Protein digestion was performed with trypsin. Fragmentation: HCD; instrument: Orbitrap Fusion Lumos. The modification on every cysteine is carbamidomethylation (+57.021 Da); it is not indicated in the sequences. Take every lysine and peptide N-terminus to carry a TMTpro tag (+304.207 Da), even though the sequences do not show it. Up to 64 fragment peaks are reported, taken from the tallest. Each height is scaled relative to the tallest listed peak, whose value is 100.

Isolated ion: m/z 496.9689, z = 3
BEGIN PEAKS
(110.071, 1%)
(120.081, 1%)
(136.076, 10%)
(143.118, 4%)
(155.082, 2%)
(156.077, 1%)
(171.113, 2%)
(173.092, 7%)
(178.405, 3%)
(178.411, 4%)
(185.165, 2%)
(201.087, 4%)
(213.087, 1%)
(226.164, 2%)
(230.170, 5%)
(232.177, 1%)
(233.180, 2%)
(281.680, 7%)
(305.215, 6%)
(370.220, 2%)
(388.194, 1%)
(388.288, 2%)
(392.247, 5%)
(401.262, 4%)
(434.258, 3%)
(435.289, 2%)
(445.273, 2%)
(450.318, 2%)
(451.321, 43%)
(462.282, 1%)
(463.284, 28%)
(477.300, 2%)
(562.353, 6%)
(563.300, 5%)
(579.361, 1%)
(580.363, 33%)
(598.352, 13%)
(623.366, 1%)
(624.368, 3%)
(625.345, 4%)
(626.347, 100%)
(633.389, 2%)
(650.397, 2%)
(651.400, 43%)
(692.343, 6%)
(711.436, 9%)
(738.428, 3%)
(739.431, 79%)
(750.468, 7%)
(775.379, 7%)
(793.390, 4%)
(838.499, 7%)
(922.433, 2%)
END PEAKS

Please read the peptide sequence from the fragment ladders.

Given a precursor m/z of 496.9689 and a charge of 3+, the neutral mass equals 1487.885 Da.

y series (read from the C-terminus; start 19.018, water plus a proton):
y1 451.321: +432.303 = K(+304.21)
y2 580.363: +129.042 = E
y3 651.400: +71.037 = A
y4 750.468: +99.068 = V
Difference between MH+ and the last y ion: 738.42 = unidentified residues

Starting from a proton (1.007), the b series reads from the N-terminus:
b1 392.247: +391.240 = S with the terminal +304.21
b2 463.284: +71.037 = A
b3 626.347: +163.063 = Y
b4 739.431: +113.084 = L/I
b5 838.499: +99.068 = V
The whole peptide (MH+ - H2O) lies 632.38 above the last b ion, matching unidentified residues

SAYLVAEK matches; calculated mass 1487.884 Da. Caveat: nothing in these steps tells L from I.

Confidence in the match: 0.99
Labelled peaks: b3 626.347, b4 739.431, y3 651.400, y1 451.321, y2 580.363, b2 463.284, a3 598.352, Imm-Y 136.076, a4 711.436, y4 750.468, y2-H2O^2 281.680, int(AE-CO) 173.092, b5 838.499, y2-H2O 562.353, whole tag 305.215, b1 392.247, int(AE) 201.087, int(VA-CO) 143.118, int(VA) 171.113, y3-H2O 633.389, a2 435.289, b2-H2O 445.273, y1^2 226.164